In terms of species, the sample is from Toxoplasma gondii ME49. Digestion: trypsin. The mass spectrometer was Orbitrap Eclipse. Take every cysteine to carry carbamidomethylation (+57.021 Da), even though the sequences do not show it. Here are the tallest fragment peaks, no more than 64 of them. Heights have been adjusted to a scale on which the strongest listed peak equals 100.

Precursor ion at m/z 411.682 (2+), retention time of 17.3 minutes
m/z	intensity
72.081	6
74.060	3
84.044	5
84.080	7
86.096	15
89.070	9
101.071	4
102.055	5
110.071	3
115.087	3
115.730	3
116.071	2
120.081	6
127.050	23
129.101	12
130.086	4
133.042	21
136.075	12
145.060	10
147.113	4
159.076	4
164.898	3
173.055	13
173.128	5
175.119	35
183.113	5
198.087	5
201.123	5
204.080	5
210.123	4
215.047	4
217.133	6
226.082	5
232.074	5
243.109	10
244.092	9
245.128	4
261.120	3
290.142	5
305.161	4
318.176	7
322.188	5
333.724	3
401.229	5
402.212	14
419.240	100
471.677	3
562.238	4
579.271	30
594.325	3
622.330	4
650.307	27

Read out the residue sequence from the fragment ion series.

The 2+ precursor ion, m/z 411.682, has neutral mass 821.349 Da.

y ions, from the C-terminus, starting at water plus a proton (19.018):
y1 175.119: +156.101 = R
y2 322.188: +147.069 = F
y3 419.240: +97.052 = P
y4 579.271: +160.031 = C(+57.02)
y5 650.307: +71.036 = A
Delta (MH+ - last y): 172.05 = a gap that could be D + G

For the b series, read from the N-terminus and start from a proton (1.007):
b2 173.055: +172.048 = a gap that could be D + G
b3 244.092: +71.037 = A

What the steps support is {172.048}ACPFR; they leave the rest open.

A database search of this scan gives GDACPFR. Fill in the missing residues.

GD weighs 172.048, for the gap of 172.048.
Peptide mass: 821.349 Da (calculated).

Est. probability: 99%
Fragment ions: 120.081 -> imm F; 133.042 -> imm C(cam); 145.060 -> a2; 173.055 -> b2; 175.119 -> y1; 204.080 -> int(AC-CO); 217.133 -> int(PF-CO); 226.082 -> b3-H2O; 232.074 -> int(AC); 244.092 -> b3; 245.128 -> int(PF); 290.142 -> y4++; 305.161 -> y2-NH3; 322.188 -> y2; 401.229 -> y3-H2O; 402.212 -> y3-NH3; 419.240 -> y3; 562.238 -> y4-NH3; 579.271 -> y4; 650.307 -> y5